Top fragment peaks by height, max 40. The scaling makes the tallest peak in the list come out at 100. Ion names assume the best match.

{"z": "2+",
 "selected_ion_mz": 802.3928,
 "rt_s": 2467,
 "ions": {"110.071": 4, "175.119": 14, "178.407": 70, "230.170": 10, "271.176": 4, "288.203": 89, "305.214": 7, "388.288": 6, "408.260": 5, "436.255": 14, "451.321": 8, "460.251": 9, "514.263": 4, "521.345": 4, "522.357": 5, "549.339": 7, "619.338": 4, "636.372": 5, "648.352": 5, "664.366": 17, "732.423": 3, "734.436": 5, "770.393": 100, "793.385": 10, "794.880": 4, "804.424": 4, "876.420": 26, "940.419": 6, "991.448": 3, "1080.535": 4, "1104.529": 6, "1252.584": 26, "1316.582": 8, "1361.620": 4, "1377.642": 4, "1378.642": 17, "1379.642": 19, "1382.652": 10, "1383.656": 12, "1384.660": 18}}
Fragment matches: y1 (175.119); y2 (288.203); y4 (460.251); y7 (793.385); y8 (940.419); b1 (436.255); b2 (549.339); b3 (664.366); b9 (1316.582); y2-NH3 (271.176); y8-CH4SO (876.420); y9-CH4SO (991.448); y10-CH4SO (1104.529); b5-CH4SO (804.424); b7-CH4SO (1080.535); b9-CH4SO (1252.584); a1 (408.260); a2 (521.345); a3 (636.372); parent-CH4SO^2 (770.393); whole tag (305.214)
Proposed sequence: (tmtpro)-MIDM(ox)GFEGDIR
Conf.: 99%
Other contenders: -
Molecular formula: C62[13C]7H111N15[15N]2O22S2
Theoretical neutral mass: 1602.7707 Da
Error: +0.2 ppm
Share of listed intensity explained: 64%
Bond coverage: 7 of 10
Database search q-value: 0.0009
Order not fixed by the main ion series: G5-E7, G8-D9

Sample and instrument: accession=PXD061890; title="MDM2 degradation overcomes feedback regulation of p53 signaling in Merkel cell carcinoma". The sample was taken from Homo sapiens. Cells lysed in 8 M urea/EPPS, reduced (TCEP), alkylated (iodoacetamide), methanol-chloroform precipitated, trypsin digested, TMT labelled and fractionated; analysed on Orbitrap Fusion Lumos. enzyme=trypsin. Setup: Orbitrap Fusion Lumos, HCD.